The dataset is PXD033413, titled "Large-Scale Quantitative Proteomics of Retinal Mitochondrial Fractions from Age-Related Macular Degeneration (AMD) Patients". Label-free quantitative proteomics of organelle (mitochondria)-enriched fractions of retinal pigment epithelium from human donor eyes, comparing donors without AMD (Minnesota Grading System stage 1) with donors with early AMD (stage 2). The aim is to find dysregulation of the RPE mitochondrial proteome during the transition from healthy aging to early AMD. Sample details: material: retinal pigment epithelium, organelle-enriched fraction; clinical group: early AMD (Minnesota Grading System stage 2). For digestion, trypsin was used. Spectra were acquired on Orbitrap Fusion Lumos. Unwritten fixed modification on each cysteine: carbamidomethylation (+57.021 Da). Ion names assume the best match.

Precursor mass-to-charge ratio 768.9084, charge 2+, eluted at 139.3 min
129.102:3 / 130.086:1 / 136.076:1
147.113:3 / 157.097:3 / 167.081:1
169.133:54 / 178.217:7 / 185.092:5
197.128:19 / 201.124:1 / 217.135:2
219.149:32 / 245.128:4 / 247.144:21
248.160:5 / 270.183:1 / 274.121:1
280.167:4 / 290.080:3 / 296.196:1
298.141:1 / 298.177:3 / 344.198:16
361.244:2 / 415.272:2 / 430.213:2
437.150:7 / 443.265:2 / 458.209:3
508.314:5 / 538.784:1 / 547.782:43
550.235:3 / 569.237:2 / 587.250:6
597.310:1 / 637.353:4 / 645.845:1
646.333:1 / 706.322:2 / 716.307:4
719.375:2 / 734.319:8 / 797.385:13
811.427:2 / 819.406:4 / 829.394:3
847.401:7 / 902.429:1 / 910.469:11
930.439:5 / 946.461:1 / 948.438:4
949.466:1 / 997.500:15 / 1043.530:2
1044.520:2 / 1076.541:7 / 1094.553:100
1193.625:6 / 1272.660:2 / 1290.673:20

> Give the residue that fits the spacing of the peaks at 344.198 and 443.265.
Difference 99.067, in line with valine (V) (residue mass 99.068).

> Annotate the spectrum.
- 147.113: y(1)
- 248.160: y(2)
- 361.244: y(3)
- 508.314: y(4)
- 637.353: y(5)
- 797.385: y(6)
- 910.469: y(7)
- 997.500: y(8)
- 1094.553: y(9)
- 547.782: y(9)^2
- 1193.625: y(10)
- 597.310: y(10)^2
- 1290.673: y(11)
- 645.845: y(11)^2
- 719.375: y(12)^2
- 247.144: b(2)
- 344.198: b(3)
- 443.265: b(4)
- 129.102: y(1)-H2O
- 130.086: y(1)-NH3
- 1076.541: y(9)-H2O
- 1272.660: y(11)-H2O
- 219.149: a(2)
- 415.272: a(4)
- 157.097: internal PS-CO
- 167.081: internal PS-H2O
- 169.133: internal PV-CO
- 185.092: internal PS
- 197.128: internal PV
- 201.124: internal SI
- 217.135: internal FP-CO
- 245.128: internal FP
- 274.121: internal IC
- 280.167: internal PSI-H2O
- 290.080: internal CE
- 298.177: internal PSI
- 437.150: internal CEF
- 458.209: internal PSIC
- 550.235: internal ICEF
- 587.250: internal PSICE
- 734.319: internal PSICEF

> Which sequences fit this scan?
{"VFPVPSICEFLTK": "99%"}

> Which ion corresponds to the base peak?
m/z 1094.553 is assigned as y(9), that is, the last 9 residues (PSICEFLTK), charge 1+.

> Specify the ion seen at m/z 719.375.
At m/z 719.375: y(12)^2, corresponding to the last 12 residues (FPVPSICEFLTK), charge 2+.